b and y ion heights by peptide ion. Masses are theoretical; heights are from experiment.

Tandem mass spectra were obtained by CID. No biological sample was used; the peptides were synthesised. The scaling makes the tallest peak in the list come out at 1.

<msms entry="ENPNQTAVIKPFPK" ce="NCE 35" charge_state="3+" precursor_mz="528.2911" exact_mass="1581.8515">
<productMz>1128.678 967.484 899.571 854.400 828.534 755.332 729.466 727.412 684.295 670.390 670.354 621.864 616.382 596.820 583.247 548.293 500.813 488.287 455.188 450.289 414.771 365.237 341.146 308.694 244.166 244.093 196.121</productMz>
<I>0.001 0.001 0.001 0.001 0.003 0.003 0.005 0.006 0.003 1.000 1.000 0.113 0.005 0.003 0.001 0.013 0.246 0.014 0.007 0.054 0.042 0.014 0.005 0.006 0.051 0.051 0.001</I>
<ann>"y10" "b9" "y8" "b8" "y7" "b7" "y6" "y13(2+)" "b6" "y12(2+)" "b12(2+)" "y11(2+)" "y5" "b11(2+)" "b5" "b10(2+)" "y9(2+)" "y4" "b4" "y8(2+)" "y7(2+)" "y6(2+)" "b3" "y5(2+)" "y2" "b2" "y3(2+)"</ann>
</msms>

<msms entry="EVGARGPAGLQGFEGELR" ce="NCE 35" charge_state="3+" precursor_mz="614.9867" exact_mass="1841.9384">
<productMz>1240.643 1176.601 1105.564 1093.575 1048.542 1036.553 935.458 908.495 857.455 834.921 807.921 807.400 795.411 779.410 778.379 750.378 738.389 713.857 685.347 667.352 665.841 637.330 603.310 588.804 570.299 553.285 547.291 524.775 518.780 513.278 474.267 468.233 454.751 417.246 404.203 398.209 375.693 369.698 357.177 334.180 302.158 288.203 286.140 257.143 229.118 175.119</productMz>
<I>0.001 0.002 0.020 0.005 0.005 0.008 0.242 0.078 0.010 0.033 1.000 1.000 0.020 0.049 0.203 0.181 0.037 0.018 0.193 0.022 0.052 0.021 0.551 0.021 0.013 0.126 0.120 0.052 0.182 0.019 0.394 0.303 0.157 0.030 0.061 0.007 0.062 0.004 0.005 0.018 0.003 0.067 0.003 0.002 0.020 0.005</I>
<ann>"b13" "y11" "y10" "b12" "y9" "b11" "y8" "b10" "y17(2+)" "b17(2+)" "y16(2+)" "y7" "b9" "y15(2+)" "b16(2+)" "y6" "b8" "b15(2+)" "b14(2+)" "b7" "y13(2+)" "y12(2+)" "y5" "y11(2+)" "b6" "y10(2+)" "b12(2+)" "y9(2+)" "b11(2+)" "b5" "y4" "y8(2+)" "b10(2+)" "y3" "y7(2+)" "b9(2+)" "y6(2+)" "b8(2+)" "b4" "b7(2+)" "y5(2+)" "y2" "b3" "b5(2+)" "b2" "y1"</ann>
</msms>

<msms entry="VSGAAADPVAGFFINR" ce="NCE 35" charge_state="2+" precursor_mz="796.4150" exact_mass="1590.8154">
<productMz>1492.754 1417.711 1405.722 1348.701 1303.668 1277.664 1206.627 1190.584 1135.589 1043.516 1020.562 923.510 896.447 839.426 824.441 768.389 753.404 746.881 703.365 696.383 674.854 669.320 639.336 603.817 572.267 568.298 549.314 510.785 457.241 402.246 386.203 315.166 289.162 244.129</productMz>
<I>0.004 0.025 0.003 0.006 0.077 0.109 0.231 0.057 0.433 0.142 1.000 0.029 0.042 0.148 0.242 0.177 0.276 0.053 0.129 0.052 0.040 0.016 0.045 0.008 0.336 0.005 0.210 0.052 0.089 0.063 0.083 0.033 0.039 0.014</I>
<ann>"y15" "b15" "y14" "y13" "b14" "y12" "y11" "b13" "y10" "b12" "y9" "y8" "b11" "b10" "y7" "b9" "y6" "y15(2+)" "y14(2+)" "y5" "y13(2+)" "b8" "y12(2+)" "y11(2+)" "b7" "y10(2+)" "y4" "y9(2+)" "b6" "y3" "b5" "b4" "y2" "b3"</ann>
</msms>

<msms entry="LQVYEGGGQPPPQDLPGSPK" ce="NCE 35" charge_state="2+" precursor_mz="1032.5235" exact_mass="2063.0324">
<productMz>1917.934 1822.897 1820.881 1733.849 1723.829 1676.828 1579.775 1560.765 1466.691 1431.723 1374.701 1351.664 1317.680 1260.658 1223.605 1132.600 1126.553 1035.547 975.981 938.494 932.447 911.952 862.418 841.441 804.389 780.886 747.367 716.365 713.383 690.346 659.344 633.324 630.833 598.356 518.277 504.282 485.272 388.219 341.218 331.198</productMz>
<I>0.001 0.009 0.016 0.003 0.005 0.002 0.067 0.015 0.014 0.041 0.016 0.007 0.019 0.008 0.001 1.000 0.005 0.001 0.001 0.019 0.466 0.007 0.026 0.003 0.034 0.002 0.015 0.003 0.014 0.010 0.001 0.021 0.003 0.034 0.001 0.007 0.083 0.002 0.005 0.004</I>
<ann>"b19" "y18" "b18" "b17" "y17" "b16" "b15" "y16" "b14" "y15" "y14" "b13" "y13" "y12" "b12" "y11" "b11" "y10" "y19(2+)" "y9" "b9" "y18(2+)" "y17(2+)" "y8" "b8" "y16(2+)" "b7" "y15(2+)" "y7" "b6" "y13(2+)" "b5" "y12(2+)" "y6" "y10(2+)" "b4" "y5" "y4" "b3" "y3"</ann>
</msms>

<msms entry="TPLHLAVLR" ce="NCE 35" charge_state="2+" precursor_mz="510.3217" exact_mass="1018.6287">
<productMz>918.588 845.524 821.536 732.440 708.452 633.372 571.393 562.335 459.798 458.309 449.251 423.266 411.271 387.271 366.724 354.729 317.190 312.192 288.203 286.200 281.671 225.129 199.108 175.119</productMz>
<I>0.016 0.094 0.348 0.081 0.948 0.085 1.000 0.206 0.599 0.652 0.252 0.011 0.885 0.165 0.004 0.828 0.011 0.166 0.091 0.006 0.001 0.003 0.071 0.069</I>
<ann>"y8" "b8" "y7" "b7" "y6" "b6" "y5" "b5" "y8(2+)" "y4" "b4" "b8(2+)" "y7(2+)" "y3" "b7(2+)" "y6(2+)" "b6(2+)" "b3" "y2" "y5(2+)" "b5(2+)" "b4(2+)" "b2" "y1"</ann>
</msms>

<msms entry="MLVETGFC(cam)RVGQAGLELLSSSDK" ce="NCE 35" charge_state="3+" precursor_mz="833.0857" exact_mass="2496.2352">
<productMz>1619.803 1449.698 1403.738 1378.661 1304.669 1250.602 1247.648 1193.581 1183.605 1176.072 1127.063 1119.589 1118.559 1094.512 1077.528 1075.043 1048.552 1031.527 1013.007 991.531 988.011 962.483 938.411 933.973 931.469 878.447 874.927 860.438 810.405 780.423 778.380 753.863 749.404 725.352 702.372 689.834 652.838 636.320 631.312 624.328 597.294 574.291 560.298 547.760 523.236 496.269 473.243 436.204 375.206 349.172 344.200 262.140 262.122 245.132</productMz>
<I>0.005 0.021 0.018 0.028 0.101 0.024 0.041 0.105 0.082 0.111 0.976 0.332 0.130 0.057 1.000 0.123 0.378 0.609 0.670 0.292 0.833 0.857 0.105 0.266 0.626 0.377 0.173 0.229 0.490 0.171 0.397 0.326 0.367 0.495 0.139 0.327 0.087 0.323 0.120 0.060 0.161 0.098 0.043 0.082 0.471 0.018 0.103 0.359 0.012 0.102 0.109 0.015 0.015 0.103</I>
<ann>"b15" "b13" "y14" "b12" "y13" "b11" "y12" "b10" "y22(2+)" "b22(2+)" "y21(2+)" "y11" "b21(2+)" "b9" "y20(2+)" "b20(2+)" "y10" "b19(2+)" "y19(2+)" "y9" "b18(2+)" "y18(2+)" "b8" "y17(2+)" "b17(2+)" "y8" "b16(2+)" "y16(2+)" "b15(2+)" "y15(2+)" "b7" "b14(2+)" "y7" "b13(2+)" "y14(2+)" "b12(2+)" "y13(2+)" "y6" "b6" "y12(2+)" "b10(2+)" "b5" "y11(2+)" "b9(2+)" "y5" "y9(2+)" "b4" "y4" "y7(2+)" "y3" "b3" "y2" "y5(2+)" "b2"</ann>
</msms>

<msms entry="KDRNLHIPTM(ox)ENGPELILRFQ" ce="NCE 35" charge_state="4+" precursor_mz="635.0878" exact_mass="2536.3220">
<productMz>1315.700 1196.134 1186.658 1147.607 1122.599 1075.601 1072.615 1069.557 1044.549 1015.594 1012.535 988.007 974.553 931.465 918.541 887.464 877.500 874.923 830.922 810.402 803.750 797.758 789.498 782.395 765.407 764.416 761.875 748.735 733.364 731.872 713.374 696.702 676.414 676.343 658.354 637.665 627.357 621.312 583.618 563.330 540.603 538.304 536.811 514.273 508.300 508.253 489.245 451.231 450.246 439.254 408.217 400.230 395.253 359.205 338.711 314.182 294.145 293.172 282.169 244.129</productMz>
<I>0.001 0.001 0.002 0.002 0.018 0.004 0.005 0.005 0.005 0.009 0.025 0.028 0.005 0.394 0.024 0.059 0.034 0.318 0.138 0.033 0.094 0.532 0.126 0.041 0.095 0.059 0.124 0.469 0.121 0.028 0.036 0.277 0.299 0.299 0.021 0.005 0.044 1.000 0.364 0.796 0.048 0.045 0.056 0.041 0.184 0.184 0.067 0.074 0.246 0.042 0.016 0.013 0.036 0.008 0.045 0.012 0.087 0.006 0.012 0.038</I>
<ann>"y11" "b20(2+)" "y10" "y19(2+)" "b19(2+)" "b9" "y9" "y18(2+)" "b18(2+)" "y8" "y17(2+)" "b17(2+)" "b8" "b16(2+)" "y7" "y15(2+)" "b7" "b15(2+)" "y14(2+)" "b14(2+)" "y20(3+)" "b20(3+)" "y6" "y13(2+)" "y19(3+)" "b6" "b13(2+)" "b19(3+)" "b12(2+)" "y12(2+)" "y18(3+)" "b18(3+)" "y5" "b11(2+)" "y11(2+)" "y16(3+)" "b5" "b16(3+)" "b15(3+)" "y4" "b14(3+)" "b9(2+)" "y9(2+)" "b4" "y8(2+)" "b13(3+)" "b12(3+)" "b11(3+)" "y3" "b7(2+)" "b10(3+)" "b3" "y6(2+)" "b9(3+)" "y5(2+)" "b5(2+)" "y2" "b7(3+)" "y4(2+)" "b2"</ann>
</msms>

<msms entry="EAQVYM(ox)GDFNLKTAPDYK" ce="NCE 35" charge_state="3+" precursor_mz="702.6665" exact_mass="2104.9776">
<productMz>1584.736 1513.699 1412.651 1368.679 1284.557 1196.631 1171.472 1057.430 1049.563 953.456 935.520 910.361 898.912 889.427 839.893 822.436 795.334 792.872 758.361 757.353 738.313 706.829 694.341 684.843 656.333 598.819 593.293 591.277 525.285 522.256 468.263 428.214 425.203 329.146 310.176 297.150 213.105 201.087</productMz>
<I>0.001 0.001 0.001 0.001 0.001 0.003 0.001 0.002 0.001 0.045 0.003 0.005 0.040 0.304 1.000 0.006 0.003 0.021 0.318 0.005 0.012 0.001 0.037 0.264 0.012 0.022 0.032 0.009 0.018 0.013 0.007 0.018 0.001 0.020 0.037 0.001 0.001 0.001</I>
<ann>"b14" "b13" "b12" "y12" "b11" "y10" "b10" "b9" "y9" "y16(2+)" "y8" "b8" "b16(2+)" "y15(2+)" "y14(2+)" "y7" "b7" "b14(2+)" "y13(2+)" "b13(2+)" "b6" "b12(2+)" "y6" "y12(2+)" "y11(2+)" "y10(2+)" "y5" "b5" "y9(2+)" "y4" "y8(2+)" "b4" "y3" "b3" "y2" "y5(2+)" "y3(2+)" "b2"</ann>
</msms>

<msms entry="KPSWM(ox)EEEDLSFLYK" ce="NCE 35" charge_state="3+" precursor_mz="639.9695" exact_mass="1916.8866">
<productMz>1148.456 1033.430 1014.514 904.387 895.403 886.398 885.472 804.866 803.361 775.344 770.445 748.324 710.321 674.790 657.361 646.302 631.274 574.732 572.282 570.329 517.218 507.761 499.266 452.697 443.239 423.260 388.176 329.184 323.655 313.187 310.176 250.137 226.155 212.134</productMz>
<I>0.016 0.027 0.061 0.064 0.051 0.103 0.141 0.024 0.056 0.038 0.135 0.027 0.037 0.031 0.297 0.020 1.000 0.178 0.048 0.104 0.128 0.016 0.052 0.141 0.032 0.038 0.031 0.011 0.020 0.012 0.055 0.009 0.020 0.003</I>
<ann>"b9" "b8" "y8" "b7" "y14(2+)" "b14(2+)" "y7" "b13(2+)" "y12(2+)" "b6" "y6" "b12(2+)" "y11(2+)" "b11(2+)" "y5" "b5" "b10(2+)" "b9(2+)" "y9(2+)" "y4" "b8(2+)" "y8(2+)" "b4" "b7(2+)" "y7(2+)" "y3" "b6(2+)" "y5(2+)" "b5(2+)" "b3" "y2" "b4(2+)" "b2" "y3(2+)"</ann>
</msms>

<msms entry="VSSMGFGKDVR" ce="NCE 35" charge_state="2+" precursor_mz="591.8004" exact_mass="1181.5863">
<productMz>1083.525 1008.482 996.493 909.461 909.413 794.387 778.421 721.399 666.292 609.270 574.331 542.266 517.309 498.750 462.202 455.234 455.210 405.180 389.714 389.214 361.203 287.669 274.187 274.140 187.108 175.119</productMz>
<I>0.021 0.093 0.150 1.000 1.000 0.074 0.564 0.203 0.025 0.030 0.817 0.632 0.103 0.532 0.069 0.180 0.180 0.045 0.172 0.172 0.022 0.006 0.772 0.772 0.024 0.068</I>
<ann>"y10" "b10" "y9" "y8" "b9" "b8" "y7" "y6" "b7" "b6" "y5" "y10(2+)" "y4" "y9(2+)" "b5" "y8(2+)" "b9(2+)" "b4" "y7(2+)" "y3" "y6(2+)" "y5(2+)" "y2" "b3" "b2" "y1"</ann>
</msms>

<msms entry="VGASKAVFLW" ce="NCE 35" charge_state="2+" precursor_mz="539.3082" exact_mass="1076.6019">
<productMz>978.541 921.519 873.519 850.482 763.450 760.435 635.355 613.367 564.318 514.298 489.774 465.250 461.263 443.261 425.745 382.229 318.181 257.653 205.097</productMz>
<I>0.162 0.183 0.700 0.157 0.082 0.750 0.045 1.000 0.047 0.085 0.005 0.380 0.035 0.072 0.095 0.001 0.481 0.001 0.003</I>
<ann>"y9" "y8" "b9" "y7" "y6" "b8" "y5" "b7" "y4" "b6" "y9(2+)" "y3" "y8(2+)" "b5" "y7(2+)" "y6(2+)" "y2" "b6(2+)" "y1"</ann>
</msms>